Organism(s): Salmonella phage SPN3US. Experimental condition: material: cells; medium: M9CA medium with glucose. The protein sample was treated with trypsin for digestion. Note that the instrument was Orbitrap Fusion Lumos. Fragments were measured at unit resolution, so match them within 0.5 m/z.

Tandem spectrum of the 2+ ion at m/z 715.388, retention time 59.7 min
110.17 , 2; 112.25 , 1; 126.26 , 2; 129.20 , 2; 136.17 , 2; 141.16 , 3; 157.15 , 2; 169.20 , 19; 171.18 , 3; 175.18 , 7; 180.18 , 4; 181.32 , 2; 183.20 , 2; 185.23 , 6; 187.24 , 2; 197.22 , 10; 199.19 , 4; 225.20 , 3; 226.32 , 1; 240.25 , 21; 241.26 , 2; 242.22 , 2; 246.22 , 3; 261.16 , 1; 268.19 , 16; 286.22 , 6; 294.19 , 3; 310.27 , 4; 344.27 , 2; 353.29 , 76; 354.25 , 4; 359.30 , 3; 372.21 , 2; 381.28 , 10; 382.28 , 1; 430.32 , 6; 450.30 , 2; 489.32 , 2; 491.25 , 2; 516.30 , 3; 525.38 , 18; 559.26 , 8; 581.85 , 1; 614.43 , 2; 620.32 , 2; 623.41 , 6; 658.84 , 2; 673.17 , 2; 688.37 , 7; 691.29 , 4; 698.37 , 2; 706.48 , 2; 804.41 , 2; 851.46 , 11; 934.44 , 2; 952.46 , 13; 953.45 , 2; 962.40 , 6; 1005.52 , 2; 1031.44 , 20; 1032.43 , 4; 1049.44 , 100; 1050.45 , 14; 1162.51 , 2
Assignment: LAT[-18.0106]LPTYEEAIAR 0.90
Mods: dehydration on T3
Monoisotopic mass: 1428.7613 Da
Bond coverage: 11 of 12
Order not fixed by the main ion series: L1-A2
Explained peaks: 175.18 [y1], 246.22 [y2], 359.30 [y3], 430.32 [y4], 559.26 [y5], 688.37 [y6], 851.46 [y7], 952.46 [y8], 1049.44 [y9], 525.38 [y9 2+], 1162.51 [y10], 623.41 [y11 2+], 185.23 [b2], 268.19 [b3], 381.28 [b4], 1031.44 [y9-H2O], 516.30 [y9-H2O 2+], 614.43 [y11-H2O 2+], 240.25 [a3], 353.29 [a4], 382.28 [b4 13C], 953.45 [y8 13C], 1050.45 [y9 13C]